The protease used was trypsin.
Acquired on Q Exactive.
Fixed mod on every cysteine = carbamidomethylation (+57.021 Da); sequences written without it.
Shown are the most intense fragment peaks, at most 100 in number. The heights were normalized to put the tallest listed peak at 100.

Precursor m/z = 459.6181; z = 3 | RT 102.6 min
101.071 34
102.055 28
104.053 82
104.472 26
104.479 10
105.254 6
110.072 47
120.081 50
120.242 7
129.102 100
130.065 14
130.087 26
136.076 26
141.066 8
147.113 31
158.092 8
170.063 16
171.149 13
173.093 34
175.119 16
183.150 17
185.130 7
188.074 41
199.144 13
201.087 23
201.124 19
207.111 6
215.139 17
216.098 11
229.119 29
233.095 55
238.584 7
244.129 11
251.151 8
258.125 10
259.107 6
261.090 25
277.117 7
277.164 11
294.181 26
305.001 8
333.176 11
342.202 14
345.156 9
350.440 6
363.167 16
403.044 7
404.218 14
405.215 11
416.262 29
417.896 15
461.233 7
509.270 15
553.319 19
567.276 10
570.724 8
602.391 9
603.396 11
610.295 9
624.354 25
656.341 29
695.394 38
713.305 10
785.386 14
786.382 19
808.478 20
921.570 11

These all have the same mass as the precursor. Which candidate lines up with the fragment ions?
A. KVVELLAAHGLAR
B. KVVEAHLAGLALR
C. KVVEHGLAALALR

Candidate A: KVVELLAAHGLAR.

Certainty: confident
Fragment annotation:
* 175.119 = y1
* 416.262 = y4
* 553.319 = y5
* 277.164 = y5 2+
* 624.354 = y6
* 695.394 = y7
* 808.478 = y8
* 921.570 = y9
* 158.092 = y1-NH3
* 102.055 = imm E
* 110.072 = imm H